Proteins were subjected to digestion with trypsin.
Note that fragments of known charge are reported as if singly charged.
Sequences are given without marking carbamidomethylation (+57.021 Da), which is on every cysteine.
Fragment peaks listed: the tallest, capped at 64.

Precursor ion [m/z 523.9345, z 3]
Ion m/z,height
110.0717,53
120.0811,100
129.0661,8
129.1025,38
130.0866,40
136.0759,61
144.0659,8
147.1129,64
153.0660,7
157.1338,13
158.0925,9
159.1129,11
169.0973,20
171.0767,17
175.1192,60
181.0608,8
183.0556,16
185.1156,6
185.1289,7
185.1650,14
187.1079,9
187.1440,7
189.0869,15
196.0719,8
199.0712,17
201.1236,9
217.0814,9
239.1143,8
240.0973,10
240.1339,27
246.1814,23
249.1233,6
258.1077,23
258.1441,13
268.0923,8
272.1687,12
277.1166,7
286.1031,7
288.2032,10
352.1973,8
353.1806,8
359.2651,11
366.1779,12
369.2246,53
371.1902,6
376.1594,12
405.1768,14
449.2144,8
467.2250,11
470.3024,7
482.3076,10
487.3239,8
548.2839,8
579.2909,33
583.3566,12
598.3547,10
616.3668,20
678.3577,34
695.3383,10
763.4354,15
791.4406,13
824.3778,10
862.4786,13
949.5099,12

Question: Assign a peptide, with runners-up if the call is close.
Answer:
  DLHTVEEYTIPPR, probability 0.99

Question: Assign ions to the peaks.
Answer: 110.0717 is imm(H), 136.0759 is imm(Y), 158.0925 is y1-NH3+, 175.1192 is y1+, 185.1156 is y3++, 201.1236 is a2+, 272.1687 is y2+, 352.1973 is y3-NH3+, 366.1779 is b3+, 369.2246 is y3+, 449.2144 is b4-H2O+, 467.2250 is b4+, 482.3076 is y4+, 548.2839 is b5-H2O+, 583.3566 is y5+, 695.3383 is b6+, 824.3778 is b7+

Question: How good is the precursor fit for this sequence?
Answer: Error -1.1 ppm vs. calculated m/z 523.9351.

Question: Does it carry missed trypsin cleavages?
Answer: No missed cleavages.

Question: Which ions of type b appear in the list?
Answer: b3, b4, b6 and b7.

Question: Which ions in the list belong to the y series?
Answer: y1, y2, y3, y4 and y5.